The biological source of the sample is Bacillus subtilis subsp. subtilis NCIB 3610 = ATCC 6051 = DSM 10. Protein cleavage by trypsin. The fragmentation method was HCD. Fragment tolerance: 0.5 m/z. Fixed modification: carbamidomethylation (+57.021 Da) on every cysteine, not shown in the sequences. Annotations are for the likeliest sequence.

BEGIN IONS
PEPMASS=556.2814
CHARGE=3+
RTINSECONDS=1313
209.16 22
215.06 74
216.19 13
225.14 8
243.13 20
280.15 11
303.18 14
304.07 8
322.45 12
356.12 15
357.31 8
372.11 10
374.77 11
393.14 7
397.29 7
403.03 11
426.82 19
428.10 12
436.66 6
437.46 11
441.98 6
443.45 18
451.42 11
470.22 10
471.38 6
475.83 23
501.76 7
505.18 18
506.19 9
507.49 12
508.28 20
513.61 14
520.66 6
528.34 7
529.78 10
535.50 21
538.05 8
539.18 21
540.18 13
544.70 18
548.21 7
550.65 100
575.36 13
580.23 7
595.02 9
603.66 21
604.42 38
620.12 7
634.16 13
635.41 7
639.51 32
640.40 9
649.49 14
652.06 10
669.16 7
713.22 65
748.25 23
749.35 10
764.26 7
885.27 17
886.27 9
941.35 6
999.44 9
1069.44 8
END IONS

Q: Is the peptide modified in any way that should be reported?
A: No modifications to list.

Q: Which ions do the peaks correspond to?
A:
mz,ion
303.18,y2
505.18,y4
634.16,y5
748.25,y6
374.77,y6^2+
885.27,y7
443.45,y7^2+
1069.44,y9
535.50,y9^2+
603.66,y10^2+
639.51,y11^2+
713.22,y12^2+
475.83,y12^3+
243.13,b2
669.16,b6
225.14,b2-H2O
372.11,b3-H2O
580.23,b5-H2O
764.26,b7-H2O
215.06,a2
749.35,y6 isotope
886.27,y7 isotope

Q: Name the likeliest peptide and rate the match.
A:
1) ELFAHAIHNESDRK [almost certain]

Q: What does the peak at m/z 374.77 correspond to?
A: m/z 374.77, ion y6^2+, the last 6 residues (NESDRK), charge 2+.

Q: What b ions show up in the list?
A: b2 and b6.

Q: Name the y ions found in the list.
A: y2, y4, y5, y6, y7, y9, y10, y11 and y12.